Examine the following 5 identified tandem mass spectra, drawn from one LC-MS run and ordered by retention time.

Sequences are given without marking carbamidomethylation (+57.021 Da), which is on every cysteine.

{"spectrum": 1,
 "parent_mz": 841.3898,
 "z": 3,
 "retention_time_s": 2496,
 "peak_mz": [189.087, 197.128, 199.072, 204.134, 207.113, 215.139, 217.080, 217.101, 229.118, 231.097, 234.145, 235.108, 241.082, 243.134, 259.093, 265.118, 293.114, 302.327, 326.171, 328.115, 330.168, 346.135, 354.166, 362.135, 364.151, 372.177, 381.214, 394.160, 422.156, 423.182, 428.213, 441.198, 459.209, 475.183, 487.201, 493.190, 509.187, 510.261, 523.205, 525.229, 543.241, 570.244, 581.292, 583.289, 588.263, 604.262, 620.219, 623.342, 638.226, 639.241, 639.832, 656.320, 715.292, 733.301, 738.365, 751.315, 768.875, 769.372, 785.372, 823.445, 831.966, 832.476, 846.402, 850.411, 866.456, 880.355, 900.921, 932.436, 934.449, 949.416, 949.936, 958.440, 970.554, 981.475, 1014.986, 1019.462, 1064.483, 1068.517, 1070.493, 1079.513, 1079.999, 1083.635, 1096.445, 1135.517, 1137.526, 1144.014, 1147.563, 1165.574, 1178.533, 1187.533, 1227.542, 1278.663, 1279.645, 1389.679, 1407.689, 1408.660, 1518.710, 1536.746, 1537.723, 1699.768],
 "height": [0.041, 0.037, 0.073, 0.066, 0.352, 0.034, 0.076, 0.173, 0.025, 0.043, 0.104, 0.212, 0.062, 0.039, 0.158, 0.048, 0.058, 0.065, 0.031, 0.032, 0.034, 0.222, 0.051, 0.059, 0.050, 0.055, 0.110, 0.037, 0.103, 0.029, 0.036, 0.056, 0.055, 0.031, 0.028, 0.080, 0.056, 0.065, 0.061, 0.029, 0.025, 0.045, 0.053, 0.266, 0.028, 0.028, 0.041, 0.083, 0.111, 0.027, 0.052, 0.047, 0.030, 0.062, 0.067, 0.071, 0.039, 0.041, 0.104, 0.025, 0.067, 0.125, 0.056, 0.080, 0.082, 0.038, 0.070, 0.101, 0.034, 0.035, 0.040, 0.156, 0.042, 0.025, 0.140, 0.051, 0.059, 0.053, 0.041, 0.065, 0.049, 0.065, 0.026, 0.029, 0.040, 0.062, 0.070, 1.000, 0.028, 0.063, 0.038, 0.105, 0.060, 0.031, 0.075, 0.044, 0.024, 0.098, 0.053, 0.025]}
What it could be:
- FSEELDTYEEIPSDKDIEFSK as its M+1 isotope	99%
Explained intensity: 74% | Bond coverage: 19 of 20 | Neutral mass: 2521.148 Da (M+1 peak)
Interpreted peaks: [(234.145, "y2"), (381.214, "y3"), (510.261, "y4"), (623.342, "y5"), (738.365, "y6"), (866.456, "y7"), (981.475, "y8"), (1068.517, "y9"), (1165.574, "y10"), (583.289, "y10^2"), (1278.663, "y11"), (639.832, "y11^2"), (1407.689, "y12"), (1536.746, "y13"), (768.875, "y13^2"), (850.411, "y14^2"), (900.921, "y15^2"), (958.440, "y16^2"), (1014.986, "y17^2"), (1079.513, "y18^2"), (1144.014, "y19^2"), (1187.533, "y20^2"), (235.108, "b2"), (364.151, "b3"), (493.190, "b4"), (1147.563, "y10-H2O"), (1389.679, "y12-H2O"), (1518.710, "y13-H2O"), (949.936, "y16-NH3^2"), (1070.493, "y18-H2O^2"), (1178.533, "y20-H2O^2"), (217.101, "b2-H2O"), (346.135, "b3-H2O"), (475.183, "b4-H2O"), (588.263, "b5-H2O"), (1096.445, "b9-H2O"), (1135.517, "b19-H2O^2"), (207.113, "a2"), (189.087, "int SE-CO"), (199.072, "int SE-H2O"), (215.139, "int EL-CO"), (217.080, "int SE"), (229.118, "int LD"), (231.097, "int EE-CO"), (241.082, "int EE-H2O"), (243.134, "int EL"), (259.093, "int EE"), (265.118, "int TY"), (293.114, "int YE"), (330.168, "int LDT"), (354.166, "int EEL-H2O"), (372.177, "int EEL"), (394.160, "int TYE"), (422.156, "int YEE"), (428.213, "int PSDK"), (459.209, "int SEEL"), (487.201, "int EELD"), (509.187, "int DTYE"), (523.205, "int TYEE"), (543.241, "int PSDKD"), (656.320, "int PSDKDI"), (769.372, "y13^2 13C")]

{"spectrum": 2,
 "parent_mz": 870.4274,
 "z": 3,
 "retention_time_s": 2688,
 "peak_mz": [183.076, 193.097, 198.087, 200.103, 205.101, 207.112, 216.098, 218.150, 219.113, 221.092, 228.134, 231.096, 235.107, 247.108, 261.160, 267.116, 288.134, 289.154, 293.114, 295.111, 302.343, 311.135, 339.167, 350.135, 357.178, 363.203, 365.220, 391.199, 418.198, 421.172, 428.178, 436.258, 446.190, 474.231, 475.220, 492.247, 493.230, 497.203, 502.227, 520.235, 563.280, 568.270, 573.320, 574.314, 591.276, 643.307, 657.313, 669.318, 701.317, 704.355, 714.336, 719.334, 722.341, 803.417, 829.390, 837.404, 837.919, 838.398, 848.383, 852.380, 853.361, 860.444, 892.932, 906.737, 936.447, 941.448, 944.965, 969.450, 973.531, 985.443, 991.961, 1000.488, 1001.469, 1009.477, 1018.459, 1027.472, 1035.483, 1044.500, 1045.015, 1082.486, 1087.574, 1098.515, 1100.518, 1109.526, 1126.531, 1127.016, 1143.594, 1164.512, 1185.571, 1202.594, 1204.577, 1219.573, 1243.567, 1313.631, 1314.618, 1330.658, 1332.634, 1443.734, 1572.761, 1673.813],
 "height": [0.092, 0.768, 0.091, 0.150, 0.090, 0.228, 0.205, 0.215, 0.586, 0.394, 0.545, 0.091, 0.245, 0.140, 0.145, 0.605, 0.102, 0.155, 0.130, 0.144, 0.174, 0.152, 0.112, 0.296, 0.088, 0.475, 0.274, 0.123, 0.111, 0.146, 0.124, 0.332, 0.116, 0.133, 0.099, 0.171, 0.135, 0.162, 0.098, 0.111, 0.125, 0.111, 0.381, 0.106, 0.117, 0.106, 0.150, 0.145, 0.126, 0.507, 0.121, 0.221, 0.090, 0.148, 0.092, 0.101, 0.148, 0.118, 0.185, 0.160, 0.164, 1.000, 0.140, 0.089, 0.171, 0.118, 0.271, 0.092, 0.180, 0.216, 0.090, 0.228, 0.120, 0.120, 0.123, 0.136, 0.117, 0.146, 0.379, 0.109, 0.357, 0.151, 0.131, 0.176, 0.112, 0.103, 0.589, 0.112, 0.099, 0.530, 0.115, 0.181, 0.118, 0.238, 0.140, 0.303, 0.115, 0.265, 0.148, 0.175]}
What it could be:
- GLGYEAQSQTELQDNLGVMHAFAK as its M+2 isotope	95%
Explained intensity: 60% | Bond coverage: 19 of 23 | Neutral mass: 2608.260 Da (M+2 peak)
Interpreted peaks: [(218.150, "y2"), (365.220, "y3"), (436.258, "y4"), (573.320, "y5"), (704.355, "y6"), (803.417, "y7"), (860.444, "y8"), (973.531, "y9"), (1087.574, "y10"), (1202.594, "y11"), (1330.658, "y12"), (1443.734, "y13"), (1572.761, "y14"), (1673.813, "y15"), (837.404, "y15^2"), (944.965, "y17^2"), (1044.500, "y19^2"), (228.134, "b3"), (391.199, "b4"), (520.235, "b5"), (591.276, "b6"), (719.334, "b7"), (1035.483, "b10"), (1164.512, "b11"), (1185.571, "y11-NH3"), (1313.631, "y12-NH3"), (657.313, "y12-NH3^2"), (892.932, "y16-NH3^2"), (936.447, "y17-NH3^2"), (1000.488, "y18-NH3^2"), (1100.518, "y20-NH3^2"), (502.227, "b5-H2O"), (701.317, "b7-H2O"), (1018.459, "b10-NH3"), (363.203, "a4"), (492.247, "a5"), (563.280, "a6"), (193.097, "int GY-CO"), (198.087, "int QS-H2O"), (200.103, "int AQ"), (216.098, "int QS"), (219.113, "int AF"), (221.092, "int GY"), (231.096, "int TE"), (293.114, "int YE"), (350.135, "int GYE"), (357.178, "int LQD"), (421.172, "int GYEA"), (446.190, "int SQTE")]

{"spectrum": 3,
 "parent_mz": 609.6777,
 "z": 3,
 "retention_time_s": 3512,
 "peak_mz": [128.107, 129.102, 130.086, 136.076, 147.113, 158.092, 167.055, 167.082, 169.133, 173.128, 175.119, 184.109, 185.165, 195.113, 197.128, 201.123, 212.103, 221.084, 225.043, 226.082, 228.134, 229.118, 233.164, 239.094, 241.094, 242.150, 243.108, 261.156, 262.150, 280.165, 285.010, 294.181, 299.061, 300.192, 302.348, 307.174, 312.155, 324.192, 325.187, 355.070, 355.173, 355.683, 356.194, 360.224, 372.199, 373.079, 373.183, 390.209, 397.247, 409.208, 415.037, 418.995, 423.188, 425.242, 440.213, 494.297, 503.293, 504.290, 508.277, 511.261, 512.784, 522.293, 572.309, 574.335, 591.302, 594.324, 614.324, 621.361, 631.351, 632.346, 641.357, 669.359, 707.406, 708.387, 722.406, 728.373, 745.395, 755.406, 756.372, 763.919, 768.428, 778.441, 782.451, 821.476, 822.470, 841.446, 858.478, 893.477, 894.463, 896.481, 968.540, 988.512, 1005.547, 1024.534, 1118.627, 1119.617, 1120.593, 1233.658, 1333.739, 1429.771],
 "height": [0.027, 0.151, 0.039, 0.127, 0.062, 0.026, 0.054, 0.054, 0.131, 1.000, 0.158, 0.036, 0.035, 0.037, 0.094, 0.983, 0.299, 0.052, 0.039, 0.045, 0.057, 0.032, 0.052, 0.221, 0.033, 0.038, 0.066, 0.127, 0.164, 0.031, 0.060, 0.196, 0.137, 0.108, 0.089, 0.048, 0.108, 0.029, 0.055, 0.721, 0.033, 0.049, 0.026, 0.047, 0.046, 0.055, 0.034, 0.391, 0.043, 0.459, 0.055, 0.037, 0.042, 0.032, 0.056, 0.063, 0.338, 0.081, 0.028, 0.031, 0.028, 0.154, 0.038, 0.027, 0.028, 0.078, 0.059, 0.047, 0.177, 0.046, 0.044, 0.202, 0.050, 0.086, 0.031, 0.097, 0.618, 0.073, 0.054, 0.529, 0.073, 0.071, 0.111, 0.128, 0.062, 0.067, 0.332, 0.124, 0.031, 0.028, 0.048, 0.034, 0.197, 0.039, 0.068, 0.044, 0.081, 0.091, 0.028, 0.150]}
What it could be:
- TVVPPVDLFLNQIQSR as its M+1 isotope	99%
Explained intensity: 65% | Bond coverage: 14 of 15 | Neutral mass: 1826.011 Da (M+1 peak)
Interpreted peaks: [(175.119, "y1"), (262.150, "y2"), (390.209, "y3"), (503.293, "y4"), (631.351, "y5"), (745.395, "y6"), (858.478, "y7"), (1005.547, "y8"), (1118.627, "y9"), (1233.658, "y10"), (1429.771, "y12"), (763.919, "y13^2"), (201.123, "b2"), (300.192, "b3"), (397.247, "b4"), (494.297, "b5"), (708.387, "b7"), (821.476, "b8"), (968.540, "b9"), (158.092, "y1-NH3"), (372.199, "y3-H2O"), (373.183, "y3-NH3"), (614.324, "y5-NH3"), (307.174, "y5-H2O^2"), (728.373, "y6-NH3"), (841.446, "y7-NH3"), (988.512, "y8-NH3"), (755.406, "y13-NH3^2"), (173.128, "a2"), (169.133, "int VP-CO"), (195.113, "int PP"), (197.128, "int VP"), (228.134, "int LN"), (229.118, "int DL"), (242.150, "int QI"), (243.108, "int NQ"), (294.181, "int VPP"), (312.155, "int PVD"), (356.194, "int LNQ"), (409.208, "int PPVD"), (425.242, "int PVDL"), (522.293, "int PPVDL"), (572.309, "int PVDLF"), (669.359, "int PPVDLF")]

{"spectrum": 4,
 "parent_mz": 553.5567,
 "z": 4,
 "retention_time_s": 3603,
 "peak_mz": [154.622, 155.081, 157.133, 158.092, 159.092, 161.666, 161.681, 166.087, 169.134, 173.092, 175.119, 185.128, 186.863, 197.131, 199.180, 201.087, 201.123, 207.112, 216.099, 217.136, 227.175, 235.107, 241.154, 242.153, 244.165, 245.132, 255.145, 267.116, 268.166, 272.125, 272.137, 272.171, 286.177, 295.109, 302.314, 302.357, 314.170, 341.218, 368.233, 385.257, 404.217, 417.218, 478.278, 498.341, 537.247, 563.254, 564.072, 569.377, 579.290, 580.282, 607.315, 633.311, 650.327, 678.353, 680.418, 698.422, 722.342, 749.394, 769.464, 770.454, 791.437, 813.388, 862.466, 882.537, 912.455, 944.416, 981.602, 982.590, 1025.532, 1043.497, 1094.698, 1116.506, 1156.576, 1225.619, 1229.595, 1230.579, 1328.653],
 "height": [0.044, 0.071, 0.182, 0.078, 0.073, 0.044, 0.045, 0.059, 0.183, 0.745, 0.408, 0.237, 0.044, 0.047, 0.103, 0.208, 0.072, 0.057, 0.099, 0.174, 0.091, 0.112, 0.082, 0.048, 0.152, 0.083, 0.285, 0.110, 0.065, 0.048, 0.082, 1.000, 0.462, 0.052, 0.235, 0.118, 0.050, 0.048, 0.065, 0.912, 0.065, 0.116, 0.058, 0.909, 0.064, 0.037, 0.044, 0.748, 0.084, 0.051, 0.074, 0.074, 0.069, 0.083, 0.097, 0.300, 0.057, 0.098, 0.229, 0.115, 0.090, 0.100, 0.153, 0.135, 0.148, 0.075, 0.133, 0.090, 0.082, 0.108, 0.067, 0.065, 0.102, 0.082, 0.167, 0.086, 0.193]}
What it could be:
- TALMYAAEAGHLVIAEALLPR as its M+1 isotope	99%
Explained intensity: 71% | Bond coverage: 15 of 20 | Neutral mass: 2210.198 Da (M+1 peak)
Interpreted peaks: [(175.119, "y1"), (272.171, "y2"), (385.257, "y3"), (498.341, "y4"), (569.377, "y5"), (698.422, "y6"), (769.464, "y7"), (882.537, "y8"), (981.602, "y9"), (1094.698, "y10"), (680.418, "y13^2"), (173.092, "b2"), (286.177, "b3"), (417.218, "b4"), (580.282, "b5"), (1116.506, "b11"), (1229.595, "b12"), (1328.653, "b13"), (158.092, "y1-NH3"), (255.145, "y2-NH3"), (368.233, "y3-NH3"), (155.081, "b2-H2O"), (268.166, "b3-H2O"), (633.311, "b6-H2O"), (157.133, "int AL-CO"), (185.128, "int AL"), (199.180, "int LL-CO"), (201.087, "int AE"), (207.112, "int YA-CO"), (217.136, "int LM-CO"), (227.175, "int LL"), (235.107, "int YA"), (245.132, "int LM"), (272.125, "int AAE"), (314.170, "int IAE")]

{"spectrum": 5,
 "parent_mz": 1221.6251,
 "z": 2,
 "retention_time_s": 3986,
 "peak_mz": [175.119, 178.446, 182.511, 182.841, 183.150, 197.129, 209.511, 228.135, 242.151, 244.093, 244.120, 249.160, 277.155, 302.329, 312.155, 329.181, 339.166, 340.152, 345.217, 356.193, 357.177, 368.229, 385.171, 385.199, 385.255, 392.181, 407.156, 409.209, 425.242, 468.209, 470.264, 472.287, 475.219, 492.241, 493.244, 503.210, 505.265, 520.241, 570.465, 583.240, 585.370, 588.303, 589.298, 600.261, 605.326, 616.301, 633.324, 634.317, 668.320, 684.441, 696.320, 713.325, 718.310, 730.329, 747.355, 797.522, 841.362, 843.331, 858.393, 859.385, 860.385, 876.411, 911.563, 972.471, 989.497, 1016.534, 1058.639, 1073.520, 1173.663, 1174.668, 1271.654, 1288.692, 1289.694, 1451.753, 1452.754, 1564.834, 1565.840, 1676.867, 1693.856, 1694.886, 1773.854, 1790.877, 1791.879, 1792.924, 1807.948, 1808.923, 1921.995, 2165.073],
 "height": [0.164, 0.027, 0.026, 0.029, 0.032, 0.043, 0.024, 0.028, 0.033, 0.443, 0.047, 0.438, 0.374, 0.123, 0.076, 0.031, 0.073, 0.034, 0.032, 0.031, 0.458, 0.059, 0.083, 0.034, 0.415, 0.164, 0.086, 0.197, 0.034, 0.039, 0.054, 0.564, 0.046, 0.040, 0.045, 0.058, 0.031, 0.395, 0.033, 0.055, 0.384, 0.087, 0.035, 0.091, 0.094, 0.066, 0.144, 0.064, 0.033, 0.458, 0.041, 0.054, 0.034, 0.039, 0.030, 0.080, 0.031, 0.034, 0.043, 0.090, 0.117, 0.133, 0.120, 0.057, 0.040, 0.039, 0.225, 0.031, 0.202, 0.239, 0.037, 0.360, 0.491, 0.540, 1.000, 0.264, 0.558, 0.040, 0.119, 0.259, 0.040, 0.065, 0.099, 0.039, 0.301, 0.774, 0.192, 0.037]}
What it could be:
- YIDQINELYDDFNIVLSPLR as its M+2 isotope	99%
Explained intensity: 76% | Bond coverage: 17 of 19 | Neutral mass: 2441.236 Da (M+2 peak)
Interpreted peaks: [(175.119, "y1"), (385.255, "y3"), (472.287, "y4"), (585.370, "y5"), (684.441, "y6"), (797.522, "y7"), (911.563, "y8"), (1058.639, "y9"), (1173.663, "y10"), (1288.692, "y11"), (1451.753, "y12"), (1564.834, "y13"), (1693.856, "y14"), (1807.948, "y15"), (277.155, "b2"), (392.181, "b3"), (520.241, "b4"), (633.324, "b5"), (747.355, "b6"), (876.411, "b7"), (989.497, "b8"), (368.229, "y3-NH3"), (1271.654, "y11-NH3"), (1676.867, "y14-NH3"), (1790.877, "y15-NH3"), (1016.534, "y17-NH3^2"), (503.210, "b4-NH3"), (616.301, "b5-NH3"), (730.329, "b6-NH3"), (858.393, "b7-H2O"), (859.385, "b7-NH3"), (972.471, "b8-NH3"), (249.160, "a2"), (492.241, "a4"), (605.326, "a5"), (228.135, "int IN"), (242.151, "int QI"), (244.093, "int DQ"), (356.193, "int QIN"), (357.177, "int IDQ"), (470.264, "int IDQI"), (860.385, "b7-NH3 13C"), (1174.668, "y10 13C"), (1289.694, "y11 13C"), (1452.754, "y12 13C"), (1565.840, "y13 13C"), (1791.879, "y15-NH3 13C")]

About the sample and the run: This one is from Giardia duodenalis assemblage B. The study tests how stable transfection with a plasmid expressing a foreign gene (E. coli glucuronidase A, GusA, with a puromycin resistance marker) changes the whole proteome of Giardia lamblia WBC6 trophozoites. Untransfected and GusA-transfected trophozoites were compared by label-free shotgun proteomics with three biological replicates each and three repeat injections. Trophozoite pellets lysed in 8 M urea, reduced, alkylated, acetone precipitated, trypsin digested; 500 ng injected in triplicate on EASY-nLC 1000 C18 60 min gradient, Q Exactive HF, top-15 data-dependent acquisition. Conditions of this sample: strain: WBC6; material: trophozoites; genotype: wild type (untransfected); medium: modified TYI-S-33. Digest: trypsin. Spectra were recorded on Q Exactive HF using HCD fragmentation.